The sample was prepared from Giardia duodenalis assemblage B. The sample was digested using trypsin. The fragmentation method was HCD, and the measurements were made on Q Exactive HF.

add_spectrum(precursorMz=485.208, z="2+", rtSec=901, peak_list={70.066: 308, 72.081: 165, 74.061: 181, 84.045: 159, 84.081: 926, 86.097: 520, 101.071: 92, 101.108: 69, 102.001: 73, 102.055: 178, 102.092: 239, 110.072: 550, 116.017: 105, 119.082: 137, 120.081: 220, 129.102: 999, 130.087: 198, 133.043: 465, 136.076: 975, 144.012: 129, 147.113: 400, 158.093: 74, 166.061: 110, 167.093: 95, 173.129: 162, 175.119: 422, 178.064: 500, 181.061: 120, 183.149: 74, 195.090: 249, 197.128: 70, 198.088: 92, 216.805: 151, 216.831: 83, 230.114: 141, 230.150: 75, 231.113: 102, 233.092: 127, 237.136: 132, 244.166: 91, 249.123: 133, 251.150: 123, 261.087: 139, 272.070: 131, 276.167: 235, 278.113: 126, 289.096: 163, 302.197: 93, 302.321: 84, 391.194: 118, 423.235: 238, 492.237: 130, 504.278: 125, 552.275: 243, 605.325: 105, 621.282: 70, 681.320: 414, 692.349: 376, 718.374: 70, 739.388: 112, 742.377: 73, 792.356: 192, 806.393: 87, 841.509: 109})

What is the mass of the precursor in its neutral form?
The calculation (m/z − 1.00728) × 2 returns 968.401 Da.

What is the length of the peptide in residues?
7 residues.

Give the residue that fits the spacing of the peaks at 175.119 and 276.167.
Measured gap 101.048 versus residue mass 101.048: a match to threonine (T).

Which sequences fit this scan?
C(cam)QEEFTR (very high)

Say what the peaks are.
74.061 -> imm T, 84.045 -> imm E-18, 101.071 -> imm Q, 102.055 -> imm E, 120.081 -> imm F, 133.043 -> a1, 158.093 -> y1-17, 175.119 -> y1, 272.070 -> b2-17, 276.167 -> y2, 289.096 -> b2, 423.235 -> y3, 552.275 -> y4, 681.320 -> y5, 792.356 -> y6-17

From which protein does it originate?
V-type proton ATPase subunit C (QR46_2961, A0A132NSH9), residues 210 to 216.

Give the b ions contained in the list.
b2.